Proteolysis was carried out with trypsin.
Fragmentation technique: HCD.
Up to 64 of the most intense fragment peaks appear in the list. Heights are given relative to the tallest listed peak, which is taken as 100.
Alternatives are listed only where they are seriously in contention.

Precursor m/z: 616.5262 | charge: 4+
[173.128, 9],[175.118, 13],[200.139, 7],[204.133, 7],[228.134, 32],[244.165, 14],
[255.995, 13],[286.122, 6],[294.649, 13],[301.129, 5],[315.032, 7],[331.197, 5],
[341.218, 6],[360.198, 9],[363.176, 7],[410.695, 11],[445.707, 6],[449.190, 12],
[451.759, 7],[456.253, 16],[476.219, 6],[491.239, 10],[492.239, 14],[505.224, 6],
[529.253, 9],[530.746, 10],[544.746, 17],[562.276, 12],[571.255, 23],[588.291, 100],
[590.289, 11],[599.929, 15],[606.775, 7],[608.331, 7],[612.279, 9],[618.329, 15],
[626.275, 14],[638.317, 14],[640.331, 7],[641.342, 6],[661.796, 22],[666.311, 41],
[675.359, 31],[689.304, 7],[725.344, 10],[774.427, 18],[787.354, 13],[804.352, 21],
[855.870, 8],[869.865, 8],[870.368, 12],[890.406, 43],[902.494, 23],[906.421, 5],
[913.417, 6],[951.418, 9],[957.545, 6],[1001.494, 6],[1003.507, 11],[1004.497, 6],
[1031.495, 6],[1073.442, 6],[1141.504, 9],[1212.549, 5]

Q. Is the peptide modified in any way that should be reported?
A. No, none to report.

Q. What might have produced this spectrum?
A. RPSMGHPGMHYAPMGMHPMGQR, confident

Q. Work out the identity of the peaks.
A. y5 (588.291) | b6 (666.311) | y10^2+ (571.255) | b12^2+ (661.796) | b15^2+ (804.352) | b10^2+ (544.746) | y16^3+ (599.929) | b11^2+ (626.275) | a6 (638.317) | y5^2+ (294.649) | y1 (175.118) | b16^2+ isotope (870.368) | b8^2+ (410.695) | y4 (491.239) | y6 (725.344) | b5 (529.253) | b9 (951.418) | y3 (360.198) | y10 (1141.504) | b16^2+ (869.865) | y11^2+ (606.775) | y6^2+ (363.176) | int PGM (286.122) | b9^2+ (476.219) | y8 (913.417) | y11 (1212.549) | int HY (301.129)

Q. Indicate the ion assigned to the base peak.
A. Assignment for m/z 588.291: y5, i.e. the last 5 residues (PMGQR), charge 1+.

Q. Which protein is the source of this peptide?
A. Pre-mRNA-processing factor 40 homolog A (PRPF40A, O75400), residues 53 to 74.